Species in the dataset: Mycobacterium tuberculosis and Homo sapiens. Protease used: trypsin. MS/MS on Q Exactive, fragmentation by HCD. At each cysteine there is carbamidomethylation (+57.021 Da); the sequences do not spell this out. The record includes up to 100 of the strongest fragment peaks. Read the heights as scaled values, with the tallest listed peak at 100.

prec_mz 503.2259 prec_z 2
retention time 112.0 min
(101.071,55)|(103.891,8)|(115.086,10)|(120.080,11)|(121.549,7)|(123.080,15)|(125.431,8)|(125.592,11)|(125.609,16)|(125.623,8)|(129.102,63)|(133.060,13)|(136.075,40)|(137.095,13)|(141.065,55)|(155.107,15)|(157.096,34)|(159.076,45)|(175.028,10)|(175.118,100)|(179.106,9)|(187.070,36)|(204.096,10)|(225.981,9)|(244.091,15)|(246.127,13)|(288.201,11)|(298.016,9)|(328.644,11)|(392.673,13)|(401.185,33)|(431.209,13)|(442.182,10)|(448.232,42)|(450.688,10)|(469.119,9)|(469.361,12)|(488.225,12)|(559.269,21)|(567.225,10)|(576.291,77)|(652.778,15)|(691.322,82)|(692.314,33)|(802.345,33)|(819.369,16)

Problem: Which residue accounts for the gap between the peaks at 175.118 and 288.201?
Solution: The spacing of 113.083 matches leucine or isoleucine (L/I), whose residue mass is 113.084.

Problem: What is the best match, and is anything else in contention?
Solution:
#1 ADQDQCIR [fairly high, 90%]

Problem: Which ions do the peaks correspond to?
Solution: 101.071 [immonium Q]; 159.076 [a2]; 175.118 [y1]; 187.070 [b2]; 244.091 [int DQ]; 288.201 [y2]; 401.185 [y6-18^2]; 431.209 [y3-17]; 448.232 [y3]; 559.269 [y4-17]; 576.291 [y4]; 691.322 [y5]; 802.345 [y6-17]; 819.369 [y6]

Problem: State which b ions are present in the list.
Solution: b2.

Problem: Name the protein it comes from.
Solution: Haptoglobin (HP, P00738, Homo sapiens), residues 304 to 311.